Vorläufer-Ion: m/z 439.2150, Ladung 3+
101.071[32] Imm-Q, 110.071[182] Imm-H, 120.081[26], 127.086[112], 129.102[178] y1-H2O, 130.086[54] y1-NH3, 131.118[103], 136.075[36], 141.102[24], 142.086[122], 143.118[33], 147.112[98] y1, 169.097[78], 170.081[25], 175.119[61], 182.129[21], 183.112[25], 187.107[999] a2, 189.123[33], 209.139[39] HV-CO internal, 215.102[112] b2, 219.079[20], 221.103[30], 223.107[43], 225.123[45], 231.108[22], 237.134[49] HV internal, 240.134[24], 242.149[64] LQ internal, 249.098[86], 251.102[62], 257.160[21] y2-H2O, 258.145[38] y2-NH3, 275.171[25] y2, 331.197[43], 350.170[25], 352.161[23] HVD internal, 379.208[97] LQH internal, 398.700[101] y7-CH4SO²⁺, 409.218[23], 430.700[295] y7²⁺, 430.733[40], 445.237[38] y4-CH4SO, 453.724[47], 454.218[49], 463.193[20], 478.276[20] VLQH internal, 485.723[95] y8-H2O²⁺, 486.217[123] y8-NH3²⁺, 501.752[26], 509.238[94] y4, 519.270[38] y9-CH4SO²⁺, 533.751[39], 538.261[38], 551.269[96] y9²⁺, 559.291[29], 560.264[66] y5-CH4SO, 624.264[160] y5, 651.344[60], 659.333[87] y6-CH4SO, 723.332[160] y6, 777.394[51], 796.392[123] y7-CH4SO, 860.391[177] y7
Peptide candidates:
1. DVLQHVDSM[Oxidation]QK (0.99)
Monoisotopic mass: 1314.6238 Da; Share of listed intensity explained: 71%; Bond coverage: 7 of 10; Taxon: Homo sapiens; Precursor neutral mass: 1314.623 Da

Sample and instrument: The biological material was derived from Homo sapiens. The sample: material: right atrium biopsy; clinical group: mitral valve regurgitation; fraction: 2. Proteolytic enzyme: trypsin. The instrument in this experiment was Q Exactive; ions were fragmented by HCD.